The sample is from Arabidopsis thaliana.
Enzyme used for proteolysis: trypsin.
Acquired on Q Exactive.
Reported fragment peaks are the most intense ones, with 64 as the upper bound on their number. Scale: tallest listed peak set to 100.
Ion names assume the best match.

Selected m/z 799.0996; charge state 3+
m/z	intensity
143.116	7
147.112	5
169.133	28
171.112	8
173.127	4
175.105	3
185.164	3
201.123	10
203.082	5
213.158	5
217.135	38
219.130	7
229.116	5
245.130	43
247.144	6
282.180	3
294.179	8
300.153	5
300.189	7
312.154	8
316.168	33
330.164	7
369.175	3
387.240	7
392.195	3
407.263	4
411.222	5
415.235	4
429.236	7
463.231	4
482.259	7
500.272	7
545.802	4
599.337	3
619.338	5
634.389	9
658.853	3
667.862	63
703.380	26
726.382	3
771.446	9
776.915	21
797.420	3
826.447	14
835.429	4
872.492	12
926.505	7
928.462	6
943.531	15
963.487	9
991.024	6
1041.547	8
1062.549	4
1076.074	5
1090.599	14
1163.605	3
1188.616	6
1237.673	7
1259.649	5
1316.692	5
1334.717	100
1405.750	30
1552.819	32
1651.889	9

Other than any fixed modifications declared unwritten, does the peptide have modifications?
None to report.

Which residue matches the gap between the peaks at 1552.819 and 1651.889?
Here the gap is 99.070, a match for valine (V) with its residue mass of 99.068.

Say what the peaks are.
- 1334.717: y12
- 667.862: y12²⁺
- 245.130: b2
- 217.135: a2
- 316.168: b3
- 1552.819: y14
- 1405.750: y13
- 703.380: y13²⁺
- 776.915: y14²⁺
- 943.531: y9
- 826.447: y15²⁺
- 1090.599: y10
- 872.492: y8
- 201.123: internal SL
- 771.446: y7
- 634.389: y6
- 1651.889: y15
- 294.179: y2
- 312.154: internal ESL-H2O
- 171.112: internal AV
- 1237.673: y11
- 300.189: internal SLV
- 330.164: internal ESL
- 926.505: y17²⁺
- 143.116: internal AV-CO
- 387.240: a4
- 247.144: internal VF
- 991.024: y18²⁺
- 619.338: y11²⁺
- 147.112: y1
- 203.082: internal MA
- 300.153: internal AVE
- 213.158: internal LV
- 1076.074: y20²⁺
- 229.116: internal VE
- 415.235: b4
- 407.263: y3
- 545.802: y10²⁺
- 463.231: internal FAPF
- 173.127: internal SL-CO
- 185.164: internal LV-CO
- 658.853: y12-H2O²⁺
- 726.382: b7-H2O
- 392.195: internal PFF
- 282.180: internal SLV-H2O

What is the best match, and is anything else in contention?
{"LMAVESLVFAPFFATHGGILFK": 0.99}

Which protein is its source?
Pyrophosphate-energized vacuolar membrane proton pump 1 (AVP1, P31414), residues 747 to 768; the same sequence is also encoded elsewhere (other genes: 1).

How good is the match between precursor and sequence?
The calculated value is m/z 799.1009, and the resulting error is -1.7 ppm.

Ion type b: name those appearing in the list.
b2, b3 and b4.

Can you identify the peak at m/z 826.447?
Peak m/z 826.447 -> y15²⁺: the last 15 residues (VFAPFFATHGGILFK), charge 2+.